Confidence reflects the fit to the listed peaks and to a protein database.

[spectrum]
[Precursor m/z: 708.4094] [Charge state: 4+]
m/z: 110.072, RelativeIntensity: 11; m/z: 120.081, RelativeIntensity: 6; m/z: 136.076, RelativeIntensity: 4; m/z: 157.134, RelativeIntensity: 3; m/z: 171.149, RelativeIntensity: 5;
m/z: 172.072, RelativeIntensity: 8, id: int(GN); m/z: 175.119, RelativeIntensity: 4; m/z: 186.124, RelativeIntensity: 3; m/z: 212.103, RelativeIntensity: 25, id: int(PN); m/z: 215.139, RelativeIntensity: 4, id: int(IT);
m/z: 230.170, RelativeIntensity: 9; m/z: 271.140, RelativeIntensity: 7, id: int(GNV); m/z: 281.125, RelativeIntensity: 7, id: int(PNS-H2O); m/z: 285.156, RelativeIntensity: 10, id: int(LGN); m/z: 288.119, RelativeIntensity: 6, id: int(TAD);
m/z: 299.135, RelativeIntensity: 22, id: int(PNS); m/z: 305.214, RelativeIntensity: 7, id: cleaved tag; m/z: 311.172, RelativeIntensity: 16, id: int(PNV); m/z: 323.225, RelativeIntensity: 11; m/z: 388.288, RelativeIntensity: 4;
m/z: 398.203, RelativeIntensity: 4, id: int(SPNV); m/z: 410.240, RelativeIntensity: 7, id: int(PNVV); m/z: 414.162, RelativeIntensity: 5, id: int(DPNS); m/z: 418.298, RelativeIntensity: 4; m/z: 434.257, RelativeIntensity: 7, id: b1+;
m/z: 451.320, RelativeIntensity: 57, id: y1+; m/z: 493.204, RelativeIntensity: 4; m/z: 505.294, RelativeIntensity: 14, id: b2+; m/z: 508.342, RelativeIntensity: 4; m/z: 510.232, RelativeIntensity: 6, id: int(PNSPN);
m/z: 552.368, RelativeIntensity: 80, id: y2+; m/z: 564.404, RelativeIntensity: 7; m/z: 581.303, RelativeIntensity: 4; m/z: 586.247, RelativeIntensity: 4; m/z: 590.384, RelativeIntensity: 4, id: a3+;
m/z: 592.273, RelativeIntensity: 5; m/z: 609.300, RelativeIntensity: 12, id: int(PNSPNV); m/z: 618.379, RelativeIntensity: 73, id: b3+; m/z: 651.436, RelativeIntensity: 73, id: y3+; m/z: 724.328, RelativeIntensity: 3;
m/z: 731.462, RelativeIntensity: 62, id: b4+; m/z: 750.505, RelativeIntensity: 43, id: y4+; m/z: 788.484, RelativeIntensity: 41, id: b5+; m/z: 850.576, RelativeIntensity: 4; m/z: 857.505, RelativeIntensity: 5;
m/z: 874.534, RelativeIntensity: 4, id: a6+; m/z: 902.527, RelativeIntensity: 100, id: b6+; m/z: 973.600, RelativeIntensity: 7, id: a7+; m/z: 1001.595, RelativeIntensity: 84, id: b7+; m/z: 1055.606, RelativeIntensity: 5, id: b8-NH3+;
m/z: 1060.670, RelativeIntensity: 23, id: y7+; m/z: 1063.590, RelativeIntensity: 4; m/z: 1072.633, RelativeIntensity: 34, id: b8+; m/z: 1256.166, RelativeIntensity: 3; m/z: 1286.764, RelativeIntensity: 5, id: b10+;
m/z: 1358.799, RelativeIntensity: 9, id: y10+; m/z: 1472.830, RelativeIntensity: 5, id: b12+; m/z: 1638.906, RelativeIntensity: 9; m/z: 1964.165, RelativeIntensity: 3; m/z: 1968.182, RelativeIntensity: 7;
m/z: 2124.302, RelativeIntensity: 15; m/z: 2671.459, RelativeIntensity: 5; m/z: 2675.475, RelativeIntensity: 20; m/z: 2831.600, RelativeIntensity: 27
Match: (+304.21)-EALLGNVAITADPNSPNVVVTK(+304.21)
How sure: confident
Mods: a TMTpro tag on the N-terminus and a TMTpro tag on K22
Chemical formula: C113[13C]14H214N28[15N]4O39
Mass error: -0.4 ppm
Source protein: Rho GDP-dissociation inhibitor 1 (ARHGDIA, A0A9F2QWL1)
Taxon: Python bivittatus
Measured neutral mass: 2829.608 Da
Order not shown by the fragments: I9-T10, A11-D12, P13-S15, P16-V18

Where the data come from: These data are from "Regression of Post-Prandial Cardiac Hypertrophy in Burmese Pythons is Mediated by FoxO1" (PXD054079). Sampled organism(s): Python bivittatus. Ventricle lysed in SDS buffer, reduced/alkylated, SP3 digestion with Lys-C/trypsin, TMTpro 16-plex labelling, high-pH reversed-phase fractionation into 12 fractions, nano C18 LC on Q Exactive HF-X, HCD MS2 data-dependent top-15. Sample details: material: heart ventricle tissue; mixed: pooled feeding timepoints (TMT multiplex). enzyme=trypsin. The measurements were made on Q Exactive HF-X. Fragments with a clear isotope pattern were recalculated as singly charged ions.